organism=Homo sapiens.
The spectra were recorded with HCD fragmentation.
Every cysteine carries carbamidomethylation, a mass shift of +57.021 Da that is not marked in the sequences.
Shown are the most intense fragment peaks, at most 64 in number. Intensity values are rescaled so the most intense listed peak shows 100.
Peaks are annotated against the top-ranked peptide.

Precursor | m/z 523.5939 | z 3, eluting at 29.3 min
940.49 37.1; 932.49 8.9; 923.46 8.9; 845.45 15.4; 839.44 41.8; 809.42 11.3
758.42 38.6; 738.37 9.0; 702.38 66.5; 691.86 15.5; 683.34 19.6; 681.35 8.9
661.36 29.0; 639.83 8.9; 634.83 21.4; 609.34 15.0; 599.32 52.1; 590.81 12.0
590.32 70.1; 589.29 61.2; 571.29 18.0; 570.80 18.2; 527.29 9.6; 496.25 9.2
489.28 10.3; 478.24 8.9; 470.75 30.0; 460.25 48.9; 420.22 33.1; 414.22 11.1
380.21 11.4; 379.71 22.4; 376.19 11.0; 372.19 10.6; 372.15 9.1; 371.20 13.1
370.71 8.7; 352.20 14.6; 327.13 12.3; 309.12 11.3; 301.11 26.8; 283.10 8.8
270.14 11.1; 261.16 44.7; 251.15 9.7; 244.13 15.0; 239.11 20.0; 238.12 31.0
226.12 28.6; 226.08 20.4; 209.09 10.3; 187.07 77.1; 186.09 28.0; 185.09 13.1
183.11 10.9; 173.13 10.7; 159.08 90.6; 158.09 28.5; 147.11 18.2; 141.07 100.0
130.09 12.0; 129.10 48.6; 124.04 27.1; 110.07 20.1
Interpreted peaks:
- 159.08: a2
- 187.07: b2
- 702.38: y6
- 589.29: y5
- 599.32: y11++
- 460.25: y4
- 129.10: y1-H2O
- 261.16: y2
- 839.44: y7
- 940.49: y8
- 420.22: y7++
- 470.75: y8++
- 158.09: int. NA-CO
- 186.09: int. NA
- 301.11: b3
- 634.83: y12++
- 110.07: imm H
- 239.11: int. TH
- 683.34: y13-NH3++
- 147.11: y1
- 570.80: y10++
- 571.29: y5-H2O
- 691.86: y13++
- 244.13: y2-NH3
- 352.20: int. LTH
- 371.20: y3-H2O
- 590.81: y11-NH3++
- 130.09: y1-NH3
- 372.19: y3-NH3
- 251.15: int. HI
- 372.15: b4
- 923.46: y8-NH3
- 283.10: b3-H2O
What it could be:
* GENAGSLTHIEAQNK (confidence 99%)
Mods: none
Chemical formula: C64H105N21O25
Cleavages seen: 11 of 14
Species: Homo sapiens
Order not shown by the fragments: G1-E2, S6-L7, A12-Q13